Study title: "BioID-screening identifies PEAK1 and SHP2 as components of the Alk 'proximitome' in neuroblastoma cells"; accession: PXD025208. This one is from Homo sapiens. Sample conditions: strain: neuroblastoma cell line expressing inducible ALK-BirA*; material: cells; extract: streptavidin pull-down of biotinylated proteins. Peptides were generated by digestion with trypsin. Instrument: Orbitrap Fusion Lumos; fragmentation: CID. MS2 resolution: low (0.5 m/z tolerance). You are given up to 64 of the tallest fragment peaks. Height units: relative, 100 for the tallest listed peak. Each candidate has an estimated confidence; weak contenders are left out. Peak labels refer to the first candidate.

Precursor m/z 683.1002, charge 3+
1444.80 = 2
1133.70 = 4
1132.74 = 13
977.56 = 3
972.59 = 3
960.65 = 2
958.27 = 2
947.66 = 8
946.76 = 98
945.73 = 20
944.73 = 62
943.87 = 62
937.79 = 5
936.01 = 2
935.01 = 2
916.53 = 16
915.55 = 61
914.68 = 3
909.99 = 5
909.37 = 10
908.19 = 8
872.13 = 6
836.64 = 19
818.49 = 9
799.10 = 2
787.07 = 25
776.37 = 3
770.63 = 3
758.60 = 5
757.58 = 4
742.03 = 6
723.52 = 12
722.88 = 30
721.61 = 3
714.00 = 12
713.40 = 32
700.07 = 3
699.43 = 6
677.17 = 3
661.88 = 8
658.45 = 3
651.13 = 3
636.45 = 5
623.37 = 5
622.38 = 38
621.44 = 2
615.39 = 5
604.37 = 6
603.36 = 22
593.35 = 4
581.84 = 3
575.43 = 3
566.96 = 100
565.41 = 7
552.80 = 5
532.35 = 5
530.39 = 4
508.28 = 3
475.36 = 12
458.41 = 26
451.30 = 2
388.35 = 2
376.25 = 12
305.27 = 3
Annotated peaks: y1 (451.30), y2 (508.28), y3 (565.41), y4 (622.38), y6 (818.49), y7 (915.55), y7^2+ (458.41), y9 (1444.80), y9^2+ (722.88), y10^2+ (758.60), y11^2+ (787.07), y12^2+ (836.64), b1 (376.25), b2 (475.36), b3 (532.35), b4 (603.36), b6 (1132.74), b6^2+ (566.96), b7^2+ (615.39), b9^2+ (713.40), b10^2+ (742.03), b11^2+ (770.63), b12^2+ (799.10), y4 iso1 (623.37), y7 iso1 (916.53), b6 iso1 (1133.70)
Possible peptides:
1. [TMTpro]-AVGAPK[TMTpro]PPVGGGK[TMTpro]: 99%
Elemental formula: C75[13C]21H162N18[15N]6O23; Bond coverage: 10 of 12; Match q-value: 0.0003; Protein match: Kinesin-like protein KIF26A (KIF26A, Q9ULI4); Protein positions: 1487-1499; Precursor neutral mass: 2046.279 Da